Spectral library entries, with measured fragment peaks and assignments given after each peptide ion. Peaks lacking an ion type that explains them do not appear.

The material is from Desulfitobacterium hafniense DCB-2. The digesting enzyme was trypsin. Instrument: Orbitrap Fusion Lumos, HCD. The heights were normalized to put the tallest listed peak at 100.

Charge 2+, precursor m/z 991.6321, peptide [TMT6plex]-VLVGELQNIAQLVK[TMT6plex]
    230.172 100.0 (whole tag)
    242.151 5.2 (int LQ)
    243.110 5.2 (int QN)
    301.246 25.2 (a1)
    329.241 59.9 (b1)
    376.278 37.6 (y1)
    442.326 58.6 (b2)
    475.347 20.3 (y2)
    513.400 9.2 (a3)
    541.395 29.1 (b3)
    588.433 16.2 (y3)
    598.417 16.2 (b4)
    699.465 17.8 (y4-NH3)
    716.491 14.6 (y4)
    727.460 52.4 (b5)
    787.528 22.2 (y5)
    812.548 5.9 (a6)
    840.544 24.9 (b6)
    900.617 9.4 (y6)
    968.603 27.0 (b7)
    1014.655 12.3 (y7)
    1082.647 38.3 (b8)
    1125.689 5.4 (y8-NH3)
    1142.716 7.6 (y8)
    1195.730 21.2 (b9)
    1255.796 9.0 (y9)
    1266.767 21.2 (b10)
    1394.826 10.1 (b11)
    1441.864 18.2 (y11)
P(correct): 99%

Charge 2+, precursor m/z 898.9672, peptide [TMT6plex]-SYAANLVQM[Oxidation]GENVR
    175.120 35.2 (y1)
    230.171 100.0 (whole tag)
    289.209 26.1 (a1)
    317.204 47.3 (b1)
    388.233 20.0 (y3)
    452.277 17.9 (a2)
    480.269 24.2 (b2)
    551.306 55.2 (b3)
    574.297 27.7 (y5)
    594.348 10.1 (a4)
    622.344 28.5 (b4)
    657.335 15.9 (y6-CH4SO)
    708.393 12.8 (a5)
    736.387 94.1 (b5)
    821.477 13.2 (a6)
    849.471 72.9 (b6)
    866.967 93.2 (p-CH4SO++)
    884.463 15.7 (y8-CH4SO)
    920.545 13.2 (a7)
    948.543 36.8 (b7)
    997.550 13.0 (y9-CH4SO)
    1076.597 24.4 (b8)
    1111.593 21.2 (y10-CH4SO)
    1182.627 30.9 (y11-CH4SO)
    1253.669 16.3 (y12-CH4SO)
    1416.729 34.5 (y13-CH4SO)
P(correct): 99%